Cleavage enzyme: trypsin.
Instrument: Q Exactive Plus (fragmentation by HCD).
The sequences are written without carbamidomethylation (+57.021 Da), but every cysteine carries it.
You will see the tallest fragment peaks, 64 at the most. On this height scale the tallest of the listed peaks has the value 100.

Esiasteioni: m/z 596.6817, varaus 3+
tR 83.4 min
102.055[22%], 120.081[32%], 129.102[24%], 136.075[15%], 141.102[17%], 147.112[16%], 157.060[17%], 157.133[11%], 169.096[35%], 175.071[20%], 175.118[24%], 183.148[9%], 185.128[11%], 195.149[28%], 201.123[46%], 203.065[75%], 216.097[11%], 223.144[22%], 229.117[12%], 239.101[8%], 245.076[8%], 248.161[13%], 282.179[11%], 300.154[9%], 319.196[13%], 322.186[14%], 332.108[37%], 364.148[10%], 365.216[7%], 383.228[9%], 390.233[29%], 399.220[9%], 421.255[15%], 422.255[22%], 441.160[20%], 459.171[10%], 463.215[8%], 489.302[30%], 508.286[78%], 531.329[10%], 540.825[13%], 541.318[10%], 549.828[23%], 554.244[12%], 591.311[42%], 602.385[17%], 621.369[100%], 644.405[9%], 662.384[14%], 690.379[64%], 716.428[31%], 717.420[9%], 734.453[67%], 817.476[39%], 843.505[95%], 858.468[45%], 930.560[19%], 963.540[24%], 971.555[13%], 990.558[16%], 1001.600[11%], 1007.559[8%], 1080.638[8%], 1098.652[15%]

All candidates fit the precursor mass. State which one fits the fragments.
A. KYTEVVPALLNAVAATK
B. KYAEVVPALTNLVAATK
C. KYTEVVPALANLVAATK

Select B (KYAEVVPALTNLVAATK). Matching b and y ions: 5 for A, 16 for B and 7 for C.

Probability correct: 0.99
Fragment matches:
- imm. E, 102.055
- y(1)-18, 129.102
- imm. Y, 136.075
- y(1), 147.112
- y(2), 248.161
- int(PAL), 282.179
- int(AEV), 300.154
- y(3), 319.196
- int(YAE), 364.148
- int(PALT), 383.228
- y(4), 390.233
- int(AEVV), 399.220
- int(YAEV), 463.215
- y(5), 489.302
- y(11)-18^2, 540.825
- y(11)-17^2, 541.318
- y(11)^2, 549.828
- b(5), 591.311
- y(6), 602.385
- a(6), 662.384
- b(6), 690.379
- y(7), 716.428
- y(8), 817.476
- b(8), 858.468
- y(9), 930.560
- b(9), 971.555
- y(10), 1001.600
- y(11)-18, 1080.638
- y(11), 1098.652